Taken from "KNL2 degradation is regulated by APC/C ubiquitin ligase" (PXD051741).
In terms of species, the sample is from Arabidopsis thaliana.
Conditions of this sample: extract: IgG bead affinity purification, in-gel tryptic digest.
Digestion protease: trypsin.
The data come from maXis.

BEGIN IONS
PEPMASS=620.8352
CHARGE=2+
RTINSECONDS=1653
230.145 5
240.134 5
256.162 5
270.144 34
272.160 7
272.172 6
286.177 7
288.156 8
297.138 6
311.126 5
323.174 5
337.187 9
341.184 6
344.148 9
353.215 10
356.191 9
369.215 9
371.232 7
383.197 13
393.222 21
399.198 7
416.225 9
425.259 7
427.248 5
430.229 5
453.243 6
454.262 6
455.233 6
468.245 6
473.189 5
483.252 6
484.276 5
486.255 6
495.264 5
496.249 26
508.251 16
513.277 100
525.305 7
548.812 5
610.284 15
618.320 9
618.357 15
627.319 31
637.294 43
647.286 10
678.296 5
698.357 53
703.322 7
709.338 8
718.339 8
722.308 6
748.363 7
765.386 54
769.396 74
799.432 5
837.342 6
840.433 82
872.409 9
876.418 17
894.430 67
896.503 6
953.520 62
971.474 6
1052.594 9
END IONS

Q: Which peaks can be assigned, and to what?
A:
b3-H2O 270.14
b3 288.16
internal SVLA 371.23
y4-NH3 399.20
y4 416.23
b5-H2O 454.26
y5-H2O 495.26
y5-NH3 496.25
y5 513.28
b6-H2O 525.31
y6 627.32
y7 698.36
y8 769.40
y9 840.43
y10 953.52
y11 1052.59

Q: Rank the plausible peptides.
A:
#1 TSVLAAANPPSGR [very high, 99%]
Likely co-fragmented peptide: DDIEKEDAFR (2+), giving b3 344.15, y3 393.22, b4 473.19, y4 508.25, y5 637.29, y6 765.39, y7 894.43